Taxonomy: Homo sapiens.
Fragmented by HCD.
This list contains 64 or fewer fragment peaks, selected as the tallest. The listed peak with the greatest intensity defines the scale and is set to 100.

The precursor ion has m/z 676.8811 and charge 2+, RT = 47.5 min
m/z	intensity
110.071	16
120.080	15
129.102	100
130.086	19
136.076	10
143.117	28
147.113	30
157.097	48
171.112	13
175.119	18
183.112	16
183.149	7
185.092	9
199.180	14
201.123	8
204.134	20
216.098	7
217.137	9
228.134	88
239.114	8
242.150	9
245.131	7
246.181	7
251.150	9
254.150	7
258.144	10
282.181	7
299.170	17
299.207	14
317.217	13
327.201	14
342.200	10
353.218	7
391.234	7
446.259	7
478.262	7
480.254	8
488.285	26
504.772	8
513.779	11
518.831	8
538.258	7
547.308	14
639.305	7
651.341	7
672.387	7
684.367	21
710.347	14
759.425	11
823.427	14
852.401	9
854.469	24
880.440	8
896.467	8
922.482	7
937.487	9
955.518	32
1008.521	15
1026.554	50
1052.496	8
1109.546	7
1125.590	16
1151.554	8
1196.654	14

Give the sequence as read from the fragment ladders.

The precursor at m/z 676.8811 with charge 2+ has a neutral mass of 1351.748 Da.

We read the y series from the C-terminus, starting from water plus a proton (19.018):
y1 147.113: +128.095 = K
y2 204.134: +57.021 = G
y3 317.217: +113.083 = L/I
y4 446.259: +129.042 = E
y5 547.308: +101.049 = T
y6 684.367: +137.059 = H
y8 854.469: +170.102 = a gap (could be A + V, or G + L/I, in either order)
y9 955.518: +101.049 = T
y10 1026.554: +71.036 = A
y12 1196.654: +170.100 = a gap (could be A + V, or G + L/I, in either order)
From: last y ion; to: whole peptide (MH+); difference: 156.10 = a gap (could be R, or G + V, in either order)

b series from the N-terminal end, starting value H+ (1.007):
b? 157.097: +156.090 = a gap (could be R, or G + V, in either order)
b? 228.134: +71.037 = A
b? 327.201: +99.067 = V

So far the sequence reads <156.090>AVAT<170.102>HTELGK, with masses in place of the unread parts. Leu and Ile weigh the same, so both are written L.

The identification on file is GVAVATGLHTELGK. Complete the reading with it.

156.090 Da is GV, whose residues add up to 156.090.
170.102 Da is GL, whose residues add up to 170.106.
Its calculated mass is 1351.746 Da, and the precursor gives 1351.748.

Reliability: secure, 99%
Peaks accounted for: a2 (129.102) | b3 (228.134) | y10 (1026.554) | b2 (157.097) | y9 (955.518) | y1 (147.113) | internal VA-CO (143.117) | y8 (854.469) | y6 (684.367) | y2 (204.134) | y1-NH3 (130.086) | H immonium (110.071) | y5 (547.308) | y12 (1196.654) | y3-H2O (299.207) | b4 (327.201) | y3 (317.217) | internal VA (171.112) | y10^2 (513.779) | internal LH (251.150) | internal AVA (242.150) | y10-H2O^2 (504.772) | internal HT (239.114) | y4 (446.259) | y9^2 (478.262)